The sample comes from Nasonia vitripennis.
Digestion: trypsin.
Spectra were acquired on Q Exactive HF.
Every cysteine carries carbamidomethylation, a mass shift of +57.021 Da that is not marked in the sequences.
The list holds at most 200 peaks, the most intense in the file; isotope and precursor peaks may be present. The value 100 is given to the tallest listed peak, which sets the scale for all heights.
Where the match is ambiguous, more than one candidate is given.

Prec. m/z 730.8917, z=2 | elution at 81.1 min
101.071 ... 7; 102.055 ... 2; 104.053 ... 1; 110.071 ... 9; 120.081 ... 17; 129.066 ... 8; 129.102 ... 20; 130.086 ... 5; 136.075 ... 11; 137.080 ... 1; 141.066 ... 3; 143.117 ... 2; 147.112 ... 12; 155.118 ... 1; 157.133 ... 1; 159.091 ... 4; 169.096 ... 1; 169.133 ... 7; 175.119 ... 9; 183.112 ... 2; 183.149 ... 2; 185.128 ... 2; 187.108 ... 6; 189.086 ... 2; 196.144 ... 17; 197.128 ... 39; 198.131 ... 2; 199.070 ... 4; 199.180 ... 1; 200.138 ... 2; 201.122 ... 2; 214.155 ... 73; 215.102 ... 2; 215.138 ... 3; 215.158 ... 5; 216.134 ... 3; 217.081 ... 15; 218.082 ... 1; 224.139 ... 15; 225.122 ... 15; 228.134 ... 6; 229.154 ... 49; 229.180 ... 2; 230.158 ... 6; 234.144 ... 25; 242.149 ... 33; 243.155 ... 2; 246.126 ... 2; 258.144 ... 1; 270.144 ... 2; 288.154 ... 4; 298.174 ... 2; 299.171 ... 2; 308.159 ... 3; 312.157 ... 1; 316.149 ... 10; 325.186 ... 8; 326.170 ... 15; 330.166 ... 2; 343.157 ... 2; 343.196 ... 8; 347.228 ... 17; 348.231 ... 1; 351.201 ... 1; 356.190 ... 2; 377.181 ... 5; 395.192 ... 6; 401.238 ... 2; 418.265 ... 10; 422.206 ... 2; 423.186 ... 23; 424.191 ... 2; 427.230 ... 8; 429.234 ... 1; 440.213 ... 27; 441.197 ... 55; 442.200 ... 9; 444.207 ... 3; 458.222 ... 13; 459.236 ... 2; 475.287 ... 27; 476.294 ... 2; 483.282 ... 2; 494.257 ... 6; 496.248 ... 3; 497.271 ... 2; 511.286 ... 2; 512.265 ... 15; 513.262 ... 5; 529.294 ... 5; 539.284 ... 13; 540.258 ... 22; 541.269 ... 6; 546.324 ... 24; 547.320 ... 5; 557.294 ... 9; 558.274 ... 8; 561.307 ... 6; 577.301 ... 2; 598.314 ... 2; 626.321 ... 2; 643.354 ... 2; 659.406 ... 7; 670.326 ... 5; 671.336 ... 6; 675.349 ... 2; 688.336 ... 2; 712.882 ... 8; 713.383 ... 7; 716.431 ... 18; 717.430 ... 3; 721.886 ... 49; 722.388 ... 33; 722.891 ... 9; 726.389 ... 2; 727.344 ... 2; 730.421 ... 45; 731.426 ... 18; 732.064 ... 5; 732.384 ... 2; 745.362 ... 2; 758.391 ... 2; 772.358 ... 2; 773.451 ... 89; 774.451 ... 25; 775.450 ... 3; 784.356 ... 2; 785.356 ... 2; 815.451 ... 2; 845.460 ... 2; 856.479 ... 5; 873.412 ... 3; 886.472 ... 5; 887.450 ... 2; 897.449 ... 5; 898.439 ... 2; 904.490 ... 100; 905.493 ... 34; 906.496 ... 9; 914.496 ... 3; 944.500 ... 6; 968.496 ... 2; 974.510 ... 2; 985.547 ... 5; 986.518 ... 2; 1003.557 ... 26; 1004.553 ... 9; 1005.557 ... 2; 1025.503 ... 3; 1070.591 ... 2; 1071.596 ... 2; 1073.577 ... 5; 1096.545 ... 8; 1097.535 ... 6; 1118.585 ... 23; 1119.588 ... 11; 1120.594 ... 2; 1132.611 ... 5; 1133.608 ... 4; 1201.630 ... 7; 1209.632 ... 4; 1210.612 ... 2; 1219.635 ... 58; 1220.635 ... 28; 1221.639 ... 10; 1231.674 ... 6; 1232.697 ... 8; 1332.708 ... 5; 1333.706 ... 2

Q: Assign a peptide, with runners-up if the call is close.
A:
1. QLTDVMGGLAGALSK (0.99)

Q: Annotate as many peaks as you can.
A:
101.07,a(1)
104.05,immonium M
129.07,internal AG
129.10,y(1)-H2O
130.09,y(1)-NH3
147.11,y(1)
157.13,internal LA-CO
183.11,internal LS-H2O
185.13,internal LA
187.11,internal DV-CO
189.09,internal TD-CO
197.13,internal LT-H2O
198.13,internal LT-H2O M+1
199.07,internal TD-H2O
201.12,internal LS
214.16,a(2)
215.10,internal DV
215.14,internal LT
215.16,a(2) M+1
216.13,y(2)-H2O
217.08,internal TD
218.08,internal TD M+1
224.14,b(2)-H2O
225.12,b(2)-NH3
228.13,internal GGL
234.14,y(2)
242.15,b(2)
243.16,b(2) M+1
299.17,internal GGLA
312.16,internal LTD-H2O
316.15,internal TDV
325.19,b(3)-H2O
326.17,b(3)-NH3
330.17,internal LTD
343.20,b(3)
347.23,y(3)
348.23,y(3) M+1
401.24,y(4)-NH3
418.27,y(4)
429.23,internal LTDV
440.21,b(4)-H2O
441.20,b(4)-NH3
442.20,b(4)-NH3 M+1
458.22,b(4)
475.29,y(5)
476.29,y(5) M+1
529.29,y(6)-NH3
539.28,b(5)-H2O
546.32,y(6)
557.29,b(5)
659.41,y(7)
670.33,b(6)-H2O
688.34,b(6)
716.43,y(8)
717.43,y(8) M+1
721.89,p-H2O++
722.39,p-H2O++ M+1
722.89,p-H2O++ M+2
727.34,b(7)-H2O
745.36,b(7)
773.45,y(9)
774.45,y(9) M+1
775.45,y(9) M+2
784.36,b(8)-H2O
785.36,b(8)-H2O M+1
886.47,y(10)-H2O
897.45,b(9)-H2O
898.44,b(9)-NH3
904.49,y(10)
905.49,y(10) M+1
906.50,y(10) M+2
968.50,b(10)-H2O
985.55,y(11)-H2O
1003.56,y(11)
1004.55,y(11) M+1
1005.56,y(11) M+2
1025.50,b(11)-H2O
1096.55,b(12)-H2O
1097.54,b(12)-NH3
1118.59,y(12)
1119.59,y(12) M+1
1120.59,y(12) M+2
1201.63,y(13)-H2O
1209.63,b(13)-H2O
1210.61,b(13)-NH3
1219.64,y(13)
1220.64,y(13) M+1
1221.64,y(13) M+2
1332.71,y(14)
1333.71,y(14) M+1

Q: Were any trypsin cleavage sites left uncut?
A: No missed cleavages.

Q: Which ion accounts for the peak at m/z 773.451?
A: m/z 773.451 is due to y(9), that is, the last 9 residues (GGLAGALSK), charge 1+.

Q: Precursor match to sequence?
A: Calculated m/z: 730.8925; error: -1.1 ppm.